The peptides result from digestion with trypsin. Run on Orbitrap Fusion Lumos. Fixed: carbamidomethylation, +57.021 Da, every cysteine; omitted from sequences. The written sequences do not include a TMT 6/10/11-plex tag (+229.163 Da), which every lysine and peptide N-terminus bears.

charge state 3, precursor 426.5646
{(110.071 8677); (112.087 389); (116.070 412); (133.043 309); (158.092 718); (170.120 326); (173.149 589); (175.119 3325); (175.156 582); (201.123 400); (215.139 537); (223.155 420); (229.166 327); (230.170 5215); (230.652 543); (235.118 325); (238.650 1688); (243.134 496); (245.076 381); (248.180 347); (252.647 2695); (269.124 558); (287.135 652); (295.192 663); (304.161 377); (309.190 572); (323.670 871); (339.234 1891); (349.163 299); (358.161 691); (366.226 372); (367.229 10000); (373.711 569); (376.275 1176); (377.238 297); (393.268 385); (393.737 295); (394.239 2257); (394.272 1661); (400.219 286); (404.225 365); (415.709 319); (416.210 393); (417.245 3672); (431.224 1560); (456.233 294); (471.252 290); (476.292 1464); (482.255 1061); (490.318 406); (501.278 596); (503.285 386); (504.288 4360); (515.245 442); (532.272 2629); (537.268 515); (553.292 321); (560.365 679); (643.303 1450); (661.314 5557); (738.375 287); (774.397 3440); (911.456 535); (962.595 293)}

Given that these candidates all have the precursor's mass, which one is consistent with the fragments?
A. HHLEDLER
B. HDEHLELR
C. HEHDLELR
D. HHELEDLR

A. Ion types: b and y; matched: 14 for A, 7 for B, 6 for C and 9 for D.

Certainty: very high
Interpreted peaks: 110.071: immonium H | 112.087: immonium R-NH3 | 158.092: y1-NH3 | 175.119: y1 | 215.139: int LE-CO | 230.170: intact tag | 243.134: int LE | 245.076: int ED | 252.647: b2++ | 287.135: y2-NH3 | 304.161: y2 | 309.190: b3++ | 339.234: a1 | 358.161: int LED | 367.229: b1 | 373.711: b4++ | 400.219: y3-NH3 | 417.245: y3 | 431.224: b5++ | 456.233: y7++ | 476.292: a2 | 504.288: b2 | 515.245: y4-NH3 | 532.272: y4 | 643.303: y5-H2O | 661.314: y5 | 774.397: y6 | 911.456: y7